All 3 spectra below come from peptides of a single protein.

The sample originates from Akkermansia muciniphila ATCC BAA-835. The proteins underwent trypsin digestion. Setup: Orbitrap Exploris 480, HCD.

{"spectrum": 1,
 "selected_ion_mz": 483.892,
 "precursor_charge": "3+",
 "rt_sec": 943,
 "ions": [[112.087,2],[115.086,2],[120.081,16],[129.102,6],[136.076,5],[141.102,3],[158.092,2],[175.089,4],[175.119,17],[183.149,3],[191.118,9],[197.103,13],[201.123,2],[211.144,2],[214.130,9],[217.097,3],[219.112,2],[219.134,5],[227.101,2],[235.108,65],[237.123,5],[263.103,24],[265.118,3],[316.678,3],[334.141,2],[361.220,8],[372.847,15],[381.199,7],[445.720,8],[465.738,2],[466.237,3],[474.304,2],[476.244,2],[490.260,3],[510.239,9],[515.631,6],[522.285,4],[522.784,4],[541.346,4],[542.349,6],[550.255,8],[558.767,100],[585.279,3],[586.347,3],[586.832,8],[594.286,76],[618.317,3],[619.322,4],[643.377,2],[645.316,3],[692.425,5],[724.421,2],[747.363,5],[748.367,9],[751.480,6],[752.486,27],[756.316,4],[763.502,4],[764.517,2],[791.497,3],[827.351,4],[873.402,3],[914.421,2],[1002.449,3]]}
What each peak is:
  175.119 y1+ +R
  361.220 y3+ +SV
  476.244 y4+ +D
  316.678 y5++ +R
  381.199 y6++ +E
  445.720 y7++ +E
  510.239 y8++ +E
  558.767 y9++ +P
  372.847 y9+++
  594.286 y10++ +A
  263.103 b2+ +DF
  334.141 b3+ +A
  158.092 y1-NH3+
  873.402 y7-NH3+
  1002.449 y8-NH3+
  550.255 y9-NH3++
  585.279 y10-H2O++
  235.108 a2+
  191.118 int. FA-CO
  219.112 int. FA
  227.101 int. PE
  756.316 int. PEEERD
  112.087 Imm-R-NH3
  120.081 Imm-F
ID: DFAPEEERDSVR 99%

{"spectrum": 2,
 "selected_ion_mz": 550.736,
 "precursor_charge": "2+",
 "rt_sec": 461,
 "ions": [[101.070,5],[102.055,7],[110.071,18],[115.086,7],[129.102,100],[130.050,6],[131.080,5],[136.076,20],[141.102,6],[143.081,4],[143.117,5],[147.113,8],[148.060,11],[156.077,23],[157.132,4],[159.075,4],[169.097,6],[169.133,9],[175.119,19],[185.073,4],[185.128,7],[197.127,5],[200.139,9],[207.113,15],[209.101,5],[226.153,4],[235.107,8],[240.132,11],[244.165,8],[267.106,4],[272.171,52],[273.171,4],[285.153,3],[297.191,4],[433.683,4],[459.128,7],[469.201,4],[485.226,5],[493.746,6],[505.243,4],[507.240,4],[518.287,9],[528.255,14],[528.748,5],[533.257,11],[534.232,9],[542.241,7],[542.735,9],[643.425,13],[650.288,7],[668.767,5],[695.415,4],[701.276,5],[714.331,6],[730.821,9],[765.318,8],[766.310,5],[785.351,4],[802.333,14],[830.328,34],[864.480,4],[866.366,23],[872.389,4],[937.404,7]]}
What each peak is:
  175.119 y1+ +R
  650.288 y5+
  765.318 y6+ +D
  866.366 y7+ +T
  433.683 y7++
  937.404 y8+ +A
  469.201 y8++
  235.107 b2+ +YA
  207.113 a2+
  102.055 Imm-E
  136.076 Imm-Y
ID: YATDDECKR 99%

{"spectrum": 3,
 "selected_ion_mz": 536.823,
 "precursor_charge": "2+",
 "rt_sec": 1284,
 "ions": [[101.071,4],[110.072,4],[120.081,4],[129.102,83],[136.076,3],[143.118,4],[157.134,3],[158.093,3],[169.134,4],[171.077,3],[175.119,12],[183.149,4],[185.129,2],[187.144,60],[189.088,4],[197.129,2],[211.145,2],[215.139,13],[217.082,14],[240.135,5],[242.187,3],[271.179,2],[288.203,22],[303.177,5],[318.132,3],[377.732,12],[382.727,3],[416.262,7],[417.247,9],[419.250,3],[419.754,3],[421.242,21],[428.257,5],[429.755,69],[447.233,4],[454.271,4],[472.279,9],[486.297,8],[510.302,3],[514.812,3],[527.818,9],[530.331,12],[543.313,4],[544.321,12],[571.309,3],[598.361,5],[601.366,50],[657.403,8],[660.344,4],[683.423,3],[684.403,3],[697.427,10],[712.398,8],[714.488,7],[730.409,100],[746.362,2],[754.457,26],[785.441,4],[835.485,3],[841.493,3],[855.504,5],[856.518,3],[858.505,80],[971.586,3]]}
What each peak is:
  175.119 y1+ +R
  288.203 y2+ +L
  417.247 y3+ +E
  530.331 y4+ +L
  601.366 y5+ +A
  730.409 y6+ +E
  858.505 y7+ +K
  429.755 y7++
  971.586 y8+ +L
  486.297 y8++
  215.139 b2+ +TL
  472.279 b4+ +KE
  543.313 b5+ +A
  785.441 b7+ +LE
  158.093 y1-NH3+
  271.179 y2-NH3+
  712.398 y6-H2O+
  421.242 y7-NH3++
  197.129 b2-H2O+
  454.271 b4-H2O+
  187.144 a2+
  527.818 precursor-H2O++
  157.134 int. AL-CO
  185.129 int. AL
  242.187 int. LK
ID: TLKEALELR 99%

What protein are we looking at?
Oxidoreductase domain protein (Amuc_2166, B2UPU5).

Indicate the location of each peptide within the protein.
DFAPEEERDSVR (50-61), TLKEALELR (111-119), YATDDECKR (251-259).

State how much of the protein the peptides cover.
The covered part amounts to 30 of 440 residues (7%).